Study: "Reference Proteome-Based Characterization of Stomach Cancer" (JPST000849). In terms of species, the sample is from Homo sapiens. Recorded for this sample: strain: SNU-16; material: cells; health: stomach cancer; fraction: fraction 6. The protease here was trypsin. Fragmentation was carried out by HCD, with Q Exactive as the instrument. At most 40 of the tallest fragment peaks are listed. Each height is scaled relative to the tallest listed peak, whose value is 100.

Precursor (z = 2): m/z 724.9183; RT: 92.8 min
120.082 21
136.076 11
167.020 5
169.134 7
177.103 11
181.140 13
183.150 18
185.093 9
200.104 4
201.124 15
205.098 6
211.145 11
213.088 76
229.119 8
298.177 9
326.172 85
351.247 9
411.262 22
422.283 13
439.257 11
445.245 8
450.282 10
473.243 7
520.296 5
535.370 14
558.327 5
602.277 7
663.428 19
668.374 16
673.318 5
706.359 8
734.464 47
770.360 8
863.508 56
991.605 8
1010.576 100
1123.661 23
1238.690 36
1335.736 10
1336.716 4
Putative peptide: LPDIFEAQIAGLR[Label:13C(6)]
Confidence: 99%
Other possibilities: none found
Precursor mass error: +6.2 ppm
Matched intensity: 86%
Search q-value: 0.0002
Observed mass: 1447.822 Da
Order taken from the database: G11-L12
Annotation: 1010.576 = y9; 326.172 = b3; 213.088 = internal PD; 863.508 = y8; 734.464 = y7; 1238.690 = y11; 1123.661 = y10; 411.262 = a4; 120.082 = imm F; 663.428 = y6; 183.150 = a2; 668.374 = y12++; 201.124 = internal DI-CO; 535.370 = y5; 181.140 = y1; 422.283 = y4; 439.257 = b4; 211.145 = b2; 1335.736 = y12; 185.093 = internal PD-CO; 298.177 = a3; 351.247 = y3; 229.119 = internal DI; 473.243 = internal PDIF; 673.318 = internal PDIFEA; 200.104 = internal AQ